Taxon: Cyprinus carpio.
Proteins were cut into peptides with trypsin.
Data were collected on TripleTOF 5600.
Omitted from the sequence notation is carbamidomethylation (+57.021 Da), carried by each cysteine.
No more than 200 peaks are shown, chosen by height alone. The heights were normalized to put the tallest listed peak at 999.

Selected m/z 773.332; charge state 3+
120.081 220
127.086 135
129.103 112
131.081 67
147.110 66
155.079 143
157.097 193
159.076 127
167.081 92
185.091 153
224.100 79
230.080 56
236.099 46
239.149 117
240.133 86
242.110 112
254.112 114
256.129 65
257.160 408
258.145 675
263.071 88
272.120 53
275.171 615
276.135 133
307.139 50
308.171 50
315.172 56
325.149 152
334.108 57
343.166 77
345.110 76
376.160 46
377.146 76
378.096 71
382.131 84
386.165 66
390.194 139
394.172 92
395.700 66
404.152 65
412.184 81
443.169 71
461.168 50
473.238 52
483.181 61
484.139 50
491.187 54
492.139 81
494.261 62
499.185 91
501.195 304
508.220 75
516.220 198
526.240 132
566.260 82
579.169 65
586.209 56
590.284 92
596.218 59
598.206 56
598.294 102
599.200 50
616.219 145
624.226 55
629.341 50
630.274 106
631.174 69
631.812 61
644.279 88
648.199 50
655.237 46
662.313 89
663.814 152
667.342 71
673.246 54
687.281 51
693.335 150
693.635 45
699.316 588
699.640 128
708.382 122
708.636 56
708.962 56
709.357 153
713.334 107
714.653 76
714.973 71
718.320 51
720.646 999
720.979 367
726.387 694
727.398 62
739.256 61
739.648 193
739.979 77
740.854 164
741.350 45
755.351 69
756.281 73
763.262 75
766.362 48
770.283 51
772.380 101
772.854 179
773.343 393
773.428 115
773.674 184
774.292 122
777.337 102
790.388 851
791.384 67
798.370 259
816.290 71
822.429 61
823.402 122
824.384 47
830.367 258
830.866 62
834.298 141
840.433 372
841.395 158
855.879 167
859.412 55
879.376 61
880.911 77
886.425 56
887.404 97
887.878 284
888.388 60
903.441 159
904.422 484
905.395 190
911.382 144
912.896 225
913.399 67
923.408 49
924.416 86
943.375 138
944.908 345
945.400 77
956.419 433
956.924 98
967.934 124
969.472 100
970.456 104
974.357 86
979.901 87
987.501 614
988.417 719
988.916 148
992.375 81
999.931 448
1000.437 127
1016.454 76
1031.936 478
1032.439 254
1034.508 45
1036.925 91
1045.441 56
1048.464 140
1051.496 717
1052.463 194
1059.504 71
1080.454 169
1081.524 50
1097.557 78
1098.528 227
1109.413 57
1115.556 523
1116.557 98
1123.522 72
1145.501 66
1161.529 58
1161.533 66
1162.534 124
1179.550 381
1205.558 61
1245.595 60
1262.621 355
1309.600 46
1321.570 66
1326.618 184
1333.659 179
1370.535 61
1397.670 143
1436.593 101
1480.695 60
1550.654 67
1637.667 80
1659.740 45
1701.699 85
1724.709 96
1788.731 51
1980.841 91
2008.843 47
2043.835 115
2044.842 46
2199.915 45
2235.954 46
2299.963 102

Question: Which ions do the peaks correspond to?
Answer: 147.110 (y1 +K) | 275.171 (y2 +Q) | 390.194 (y3 +D) | 693.335 (y5 +RM(ox)) | 790.388 (y6 +P) | 395.700 (y6++) | 904.422 (y7 +N) | 1051.496 (y8 +F) | 1179.550 (y9 +Q) | 590.284 (y9++) | 1326.618 (y10 +F) | 663.814 (y10++) | 1397.670 (y11 +A) | 1659.740 (y13 +DM(ox)) | 830.367 (y13++) | 887.878 (y14++ +D) | 944.908 (y15++ +N) | 988.417 (y16++ +S) | 1031.936 (y17++ +S) | 1080.454 (y18++ +P) | 720.646 (y18+++) | 739.648 (y19+++ +G) | 159.076 (b2 +TG) | 256.129 (b3 +P) | 343.166 (b4 +S) | 992.375 (b10) | 2043.835 (b18) | 129.103 (y1-H2O) | 257.160 (y2-H2O) | 258.145 (y2-NH3) | 473.238 (y4-CH4SO) | 629.341 (y5-CH4SO) | 726.387 (y6-CH4SO) | 840.433 (y7-CH4SO) | 886.425 (y7-H2O) | 887.404 (y7-NH3) | 987.501 (y8-CH4SO) | 1115.556 (y9-CH4SO) | 1161.533 (y9-H2O) | 1162.534 (y9-NH3) | 1262.621 (y10-CH4SO) | 1309.600 (y10-NH3) | 1333.659 (y11-CH4SO) | 1480.695 (y12-CH4SO) | 798.370 (y13-CH4SO++) | 855.879 (y14-CH4SO++) | 879.376 (y14-NH3++) | 912.896 (y15-CH4SO++) | 956.419 (y16-CH4SO++) | 979.901 (y16-NH3++) | 999.931 (y17-CH4SO++) | 1048.464 (y18-CH4SO++) | 2199.915 (y19-NH3) | 325.149 (b4-H2O) | 412.184 (b5-H2O) | 756.281 (b8-H2O) | 974.357 (b10-H2O) | 131.081 (a2) | 334.108 (internal DM(ox)A) | 378.096 (internal DDM(ox)) | 386.165 (internal PSSN) | 492.139 (internal NDDM(ox)) | 501.195 (internal PSSND) | 516.220 (internal PRM(ox)D) | 616.219 (internal PSSNDD) | 644.279 (internal PRM(ox)DQ) | 120.081 (F immonium) | 720.979 (y18+++ iso1) | 739.979 (y19+++ iso1) | 830.866 (y13++ iso1) | 913.399 (y15-CH4SO++ iso1) | 956.924 (y16-CH4SO++ iso1) | 988.916 (y16++ iso1) | 1000.437 (y17-CH4SO++ iso1) | 1032.439 (y17++ iso1) | 1116.557 (y9-CH4SO iso1) | 2044.842 (b18 iso1)

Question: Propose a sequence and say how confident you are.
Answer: TGPSSNDDM(ox)AFQFNPRM(ox)DQK
Reliability: confident
Could also be: none found